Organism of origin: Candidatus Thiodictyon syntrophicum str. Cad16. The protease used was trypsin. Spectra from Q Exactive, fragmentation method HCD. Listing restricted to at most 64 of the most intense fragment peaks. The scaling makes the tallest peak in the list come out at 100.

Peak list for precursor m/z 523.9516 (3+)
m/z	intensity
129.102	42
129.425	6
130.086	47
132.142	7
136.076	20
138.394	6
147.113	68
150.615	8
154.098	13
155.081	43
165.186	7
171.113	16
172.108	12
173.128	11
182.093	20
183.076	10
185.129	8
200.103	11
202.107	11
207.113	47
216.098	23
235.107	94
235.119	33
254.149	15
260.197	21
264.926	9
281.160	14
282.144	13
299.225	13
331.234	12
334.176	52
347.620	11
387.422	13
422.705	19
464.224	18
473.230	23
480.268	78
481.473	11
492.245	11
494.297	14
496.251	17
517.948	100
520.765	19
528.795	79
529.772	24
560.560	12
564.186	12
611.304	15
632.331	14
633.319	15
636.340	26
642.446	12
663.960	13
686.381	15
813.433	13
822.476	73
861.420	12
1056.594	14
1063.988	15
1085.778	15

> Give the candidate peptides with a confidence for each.
QAVTNPHNTLYAIK
P(correct): 99%
Alternative assignments: none close

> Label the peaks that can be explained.
517.948 [parent-18^3] | 235.107 [internal YA] | 528.795 [y(9)^2] | 480.268 [y(8)^2] | 822.476 [y(7)] | 147.113 [y(1)] | 130.086 [y(1)-17] | 207.113 [internal YA-28] | 129.102 [y(1)-18] | 235.119 [internal PH] | 636.340 [y(11)^2] | 529.772 [b(10)-18^2] | 216.098 [internal TN] | 473.230 [b(9)-18^2] | 260.197 [y(2)] | 182.093 [b(2)-18] | 136.076 [imm(Y)] | 422.705 [b(8)-18^2] | 496.251 [b(5)-18] | 171.113 [internal AV] | 494.297 [y(4)] | 281.160 [b(3)-18] | 282.144 [b(3)-17] | 331.234 [y(3)] | 172.108 [a(2)] | 200.103 [b(2)] | 492.245 [internal NTLY] | 183.076 [b(2)-17] | 185.129 [internal AI]